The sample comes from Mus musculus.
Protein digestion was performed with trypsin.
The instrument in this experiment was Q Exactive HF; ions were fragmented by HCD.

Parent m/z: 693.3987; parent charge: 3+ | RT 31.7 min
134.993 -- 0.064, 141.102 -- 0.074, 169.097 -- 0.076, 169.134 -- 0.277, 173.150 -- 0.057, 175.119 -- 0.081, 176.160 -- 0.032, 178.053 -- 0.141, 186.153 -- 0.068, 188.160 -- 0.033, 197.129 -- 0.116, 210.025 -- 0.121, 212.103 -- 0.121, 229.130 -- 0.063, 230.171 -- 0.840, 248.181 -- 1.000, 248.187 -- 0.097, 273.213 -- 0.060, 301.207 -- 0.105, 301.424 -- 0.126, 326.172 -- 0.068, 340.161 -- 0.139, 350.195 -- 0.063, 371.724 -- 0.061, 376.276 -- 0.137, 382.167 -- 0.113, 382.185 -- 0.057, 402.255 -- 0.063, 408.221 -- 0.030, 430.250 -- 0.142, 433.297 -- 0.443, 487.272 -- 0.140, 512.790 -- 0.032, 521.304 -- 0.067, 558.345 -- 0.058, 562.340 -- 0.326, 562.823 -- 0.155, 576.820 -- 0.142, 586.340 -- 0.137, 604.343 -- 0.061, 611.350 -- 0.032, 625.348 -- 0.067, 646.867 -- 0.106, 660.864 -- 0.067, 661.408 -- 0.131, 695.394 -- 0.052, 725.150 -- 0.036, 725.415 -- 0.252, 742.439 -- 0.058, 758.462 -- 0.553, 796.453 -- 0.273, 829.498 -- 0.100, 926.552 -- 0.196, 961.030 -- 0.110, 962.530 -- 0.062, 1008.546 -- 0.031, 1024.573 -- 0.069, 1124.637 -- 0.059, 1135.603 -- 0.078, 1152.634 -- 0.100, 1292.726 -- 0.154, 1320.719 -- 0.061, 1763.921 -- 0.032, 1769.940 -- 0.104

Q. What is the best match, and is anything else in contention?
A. [TMT6plex]-AEGVRAPNQPAPVEGK[TMT6plex] - 99%

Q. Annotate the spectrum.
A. 230.171 tag ion | 758.462 y5 | 433.297 y2 | 562.340 y3 | 169.134 int. PV-CO | 796.453 y13++ | 725.415 b5-NH3 | 926.552 y7 | 1292.726 a11 | 430.250 b2 | 576.820 b9++ | 487.272 b3 | 340.161 int. PNQ | 586.340 b4 | 376.276 y1 | 661.408 y4 | 212.103 int. PN | 197.129 int. PV | 301.207 b1 | 1152.634 b9 | 829.498 y6 | 1135.603 b9-NH3 | 169.097 int. AP | 141.102 int. AP-CO | 1024.573 b8 | 326.172 int. PVE | 660.864 b11++ | 625.348 b10++ | 402.255 a2 | 1320.719 b11 | 371.724 b5++ | 273.213 a1 | 1124.637 a9 | 558.345 a4 | 742.439 b5 | 512.790 b8++

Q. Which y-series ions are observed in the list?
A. y1, y2, y3, y4, y5, y6, y7 and y13.

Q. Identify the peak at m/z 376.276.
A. m/z 376.276 is due to y1, that is, the last residue (K), charge 1+.